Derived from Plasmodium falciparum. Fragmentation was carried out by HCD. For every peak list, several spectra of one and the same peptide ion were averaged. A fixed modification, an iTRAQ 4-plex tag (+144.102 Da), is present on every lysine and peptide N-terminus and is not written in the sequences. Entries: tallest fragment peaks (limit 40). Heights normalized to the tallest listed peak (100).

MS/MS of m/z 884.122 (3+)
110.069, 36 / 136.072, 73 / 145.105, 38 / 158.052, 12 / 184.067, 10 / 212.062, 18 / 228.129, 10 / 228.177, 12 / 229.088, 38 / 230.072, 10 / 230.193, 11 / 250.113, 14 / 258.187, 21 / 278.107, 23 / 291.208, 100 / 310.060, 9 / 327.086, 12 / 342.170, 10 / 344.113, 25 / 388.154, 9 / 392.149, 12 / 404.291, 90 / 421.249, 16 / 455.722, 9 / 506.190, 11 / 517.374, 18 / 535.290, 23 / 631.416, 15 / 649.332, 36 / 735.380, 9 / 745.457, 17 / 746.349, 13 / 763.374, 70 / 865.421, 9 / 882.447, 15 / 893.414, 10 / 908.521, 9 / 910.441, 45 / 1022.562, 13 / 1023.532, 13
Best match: IYNNNFINNDYVNYNNILK [very high, 99%]
Mods: only the fixed ones
Calculated monoisotopic mass: 2649.3431 Da
Intensity explained: 86%
Order taken from the database: N8-V12
Peaks accounted for: 136.072 = immonium Y; 145.105 = whole tag; 228.129 = int(IN); 229.088 = int(NN); 230.072 = int(ND); 230.193 = a1; 250.113 = int(YN-CO); 258.187 = b1; 278.107 = int(YN); 291.208 = y1; 342.170 = int(INN); 344.113 = int(NND); 392.149 = int(YNN); 404.291 = y2; 421.249 = b2; 506.190 = int(YNNN); 517.374 = y3; 535.290 = b3; 631.416 = y4; 649.332 = b4; 735.380 = a5; 745.457 = y5; 746.349 = b5-NH3; 763.374 = b5; 882.447 = a6; 893.414 = b6-NH3; 908.521 = y6; 910.441 = b6; 1022.562 = y7; 1023.532 = b7